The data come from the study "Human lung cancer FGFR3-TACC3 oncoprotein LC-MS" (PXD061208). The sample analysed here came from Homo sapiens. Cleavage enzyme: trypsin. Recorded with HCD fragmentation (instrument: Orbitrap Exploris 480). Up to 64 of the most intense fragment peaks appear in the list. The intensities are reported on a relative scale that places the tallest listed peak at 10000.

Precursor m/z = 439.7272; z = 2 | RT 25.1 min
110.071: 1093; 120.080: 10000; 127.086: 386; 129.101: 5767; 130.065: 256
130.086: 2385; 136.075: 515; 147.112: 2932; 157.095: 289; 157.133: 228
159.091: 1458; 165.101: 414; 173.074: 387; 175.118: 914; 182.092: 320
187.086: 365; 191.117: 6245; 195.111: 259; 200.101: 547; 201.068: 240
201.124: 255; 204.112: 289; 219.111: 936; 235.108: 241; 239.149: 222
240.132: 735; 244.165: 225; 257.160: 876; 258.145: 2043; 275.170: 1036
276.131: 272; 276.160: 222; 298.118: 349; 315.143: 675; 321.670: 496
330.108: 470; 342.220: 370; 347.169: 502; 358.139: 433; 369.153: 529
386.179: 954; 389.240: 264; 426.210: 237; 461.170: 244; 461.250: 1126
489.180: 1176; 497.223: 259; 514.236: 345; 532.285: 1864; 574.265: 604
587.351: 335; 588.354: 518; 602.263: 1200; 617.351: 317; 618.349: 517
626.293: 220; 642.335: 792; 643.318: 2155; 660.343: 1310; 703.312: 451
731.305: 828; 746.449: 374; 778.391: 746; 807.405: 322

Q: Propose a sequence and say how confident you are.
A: AFQAWQK
ID confidence: almost certain
Competing matches: n/a

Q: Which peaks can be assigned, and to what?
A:
immonium F 120.08
a2 191.12
y1-H2O 129.10
y1 147.11
y1-NH3 130.09
y5-NH3 643.32
y2-NH3 258.15
y4 532.29
immonium W 159.09
y5 660.34
y3 461.25
y2 275.17
QAW internal 386.18
b2 219.11
y2-H2O 257.16
WQ internal 315.14
QA internal 200.10
b3 347.17
QAWQ internal 514.24
y6 807.41
FQ internal 276.13

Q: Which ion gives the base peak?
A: It is immonium F at m/z 120.080: the immonium ion of phenylalanine.